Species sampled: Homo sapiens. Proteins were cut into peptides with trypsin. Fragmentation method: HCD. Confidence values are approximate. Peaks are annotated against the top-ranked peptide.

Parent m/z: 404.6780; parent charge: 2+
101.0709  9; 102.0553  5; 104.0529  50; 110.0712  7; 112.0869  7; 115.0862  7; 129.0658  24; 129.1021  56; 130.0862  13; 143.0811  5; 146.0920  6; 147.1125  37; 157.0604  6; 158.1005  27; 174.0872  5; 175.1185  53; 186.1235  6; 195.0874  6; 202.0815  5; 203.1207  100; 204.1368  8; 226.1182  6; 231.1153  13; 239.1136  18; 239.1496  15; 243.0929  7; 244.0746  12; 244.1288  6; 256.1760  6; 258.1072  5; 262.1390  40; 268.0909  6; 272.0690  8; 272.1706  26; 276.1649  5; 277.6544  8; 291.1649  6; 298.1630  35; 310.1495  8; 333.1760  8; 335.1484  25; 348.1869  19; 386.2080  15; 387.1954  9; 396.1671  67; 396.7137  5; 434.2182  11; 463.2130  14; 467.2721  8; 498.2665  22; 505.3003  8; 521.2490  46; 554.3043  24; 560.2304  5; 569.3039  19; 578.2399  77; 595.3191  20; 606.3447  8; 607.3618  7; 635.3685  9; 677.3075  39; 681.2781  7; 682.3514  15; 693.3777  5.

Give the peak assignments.
- y1 +K, 147.1125
- y3 +SG, 291.1649
- y4 +G, 348.1869
- y5 +D, 463.2130
- y6 +D, 578.2399
- y7 +V, 677.3075
- b2 +MV, 231.1153
- y1-H2O, 129.1021
- y1-NH3, 130.0862
- y2-H2O, 186.1235
- y6-H2O, 560.2304
- a2, 203.1207
- precursor-NH3^2, 396.1671
- internal-GSG, 202.0815
- Imm-M, 104.0529

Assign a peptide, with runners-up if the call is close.
MVDDGSGK
Match confidence: firm

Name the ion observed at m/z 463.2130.
Peak m/z 463.2130 -> y5: the last 5 residues (DGSGK), charge 1+.

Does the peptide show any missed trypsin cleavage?
Missed sites: 0.